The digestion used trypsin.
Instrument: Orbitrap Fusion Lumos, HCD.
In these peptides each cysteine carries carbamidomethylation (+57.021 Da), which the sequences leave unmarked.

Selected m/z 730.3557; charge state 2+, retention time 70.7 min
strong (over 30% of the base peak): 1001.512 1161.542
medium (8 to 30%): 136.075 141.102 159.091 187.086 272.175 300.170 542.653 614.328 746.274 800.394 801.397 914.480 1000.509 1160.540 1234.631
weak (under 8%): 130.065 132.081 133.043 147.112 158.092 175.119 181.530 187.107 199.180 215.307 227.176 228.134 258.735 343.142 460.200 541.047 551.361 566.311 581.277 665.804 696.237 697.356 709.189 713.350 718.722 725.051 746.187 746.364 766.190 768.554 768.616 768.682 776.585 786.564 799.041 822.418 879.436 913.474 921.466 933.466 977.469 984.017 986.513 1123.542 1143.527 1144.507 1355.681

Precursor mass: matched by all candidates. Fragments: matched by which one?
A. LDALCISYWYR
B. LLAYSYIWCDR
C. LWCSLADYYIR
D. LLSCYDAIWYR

Option C. A count of matched b and y ions gives 2 for A, 2 for B, 8 for C and 2 for D.

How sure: confident, 99%
Peaks accounted for:
| m/z | ion |
|---|---|
| 133.043 | imm. C(cam) |
| 136.075 | imm. Y |
| 158.092 | y1-NH3 |
| 159.091 | imm. W |
| 175.119 | y1 |
| 272.175 | a2 |
| 300.170 | b2 |
| 460.200 | b3 |
| 614.328 | y4 |
| 713.350 | b6-H2O |
| 800.394 | y6 |
| 913.474 | y7 |
| 1000.509 | y8 |
| 1160.540 | y9 |